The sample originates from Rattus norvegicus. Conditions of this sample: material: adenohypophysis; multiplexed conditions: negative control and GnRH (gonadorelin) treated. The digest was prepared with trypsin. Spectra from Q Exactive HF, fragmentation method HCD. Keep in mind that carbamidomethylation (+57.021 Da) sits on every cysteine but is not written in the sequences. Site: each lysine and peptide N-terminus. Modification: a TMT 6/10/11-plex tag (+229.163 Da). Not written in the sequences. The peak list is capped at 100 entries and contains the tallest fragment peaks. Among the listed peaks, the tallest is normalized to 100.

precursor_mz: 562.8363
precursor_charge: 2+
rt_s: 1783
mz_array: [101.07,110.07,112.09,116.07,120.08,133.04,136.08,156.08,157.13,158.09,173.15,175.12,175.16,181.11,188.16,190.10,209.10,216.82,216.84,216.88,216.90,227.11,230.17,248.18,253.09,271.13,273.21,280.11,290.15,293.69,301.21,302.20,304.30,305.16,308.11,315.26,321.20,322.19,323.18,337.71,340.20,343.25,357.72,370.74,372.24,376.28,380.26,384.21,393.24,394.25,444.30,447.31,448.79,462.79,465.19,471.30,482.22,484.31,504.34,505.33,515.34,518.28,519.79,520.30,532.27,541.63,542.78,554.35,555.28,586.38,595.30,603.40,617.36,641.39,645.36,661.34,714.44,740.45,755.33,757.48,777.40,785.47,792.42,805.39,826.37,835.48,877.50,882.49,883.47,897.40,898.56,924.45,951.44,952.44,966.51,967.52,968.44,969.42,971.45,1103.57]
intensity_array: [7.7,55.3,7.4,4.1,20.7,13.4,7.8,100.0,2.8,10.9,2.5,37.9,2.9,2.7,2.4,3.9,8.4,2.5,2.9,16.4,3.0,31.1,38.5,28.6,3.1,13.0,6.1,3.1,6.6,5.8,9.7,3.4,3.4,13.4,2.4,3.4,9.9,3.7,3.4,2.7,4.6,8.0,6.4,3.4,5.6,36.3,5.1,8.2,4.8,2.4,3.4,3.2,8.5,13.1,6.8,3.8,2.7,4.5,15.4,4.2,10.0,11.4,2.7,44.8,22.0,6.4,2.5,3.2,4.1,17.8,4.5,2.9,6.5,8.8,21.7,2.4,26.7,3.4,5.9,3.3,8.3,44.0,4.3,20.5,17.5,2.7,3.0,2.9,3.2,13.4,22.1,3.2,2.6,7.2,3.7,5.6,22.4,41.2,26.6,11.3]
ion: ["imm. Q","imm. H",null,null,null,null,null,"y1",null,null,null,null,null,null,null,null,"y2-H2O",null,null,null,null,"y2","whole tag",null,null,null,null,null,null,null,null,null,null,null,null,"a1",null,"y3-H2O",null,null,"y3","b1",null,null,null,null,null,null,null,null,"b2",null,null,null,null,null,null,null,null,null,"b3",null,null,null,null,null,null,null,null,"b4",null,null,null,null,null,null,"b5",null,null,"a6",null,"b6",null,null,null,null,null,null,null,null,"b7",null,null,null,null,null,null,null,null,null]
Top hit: ITAAQALAH (confidence 90%); or LTAAQALAH (confidence 5%)
Leucine and isoleucine cannot be told apart here.
PTMs: only the fixed ones
Chemical formula: C47[13C]4H86N13[15N]O14
Residues the ladder does not order: none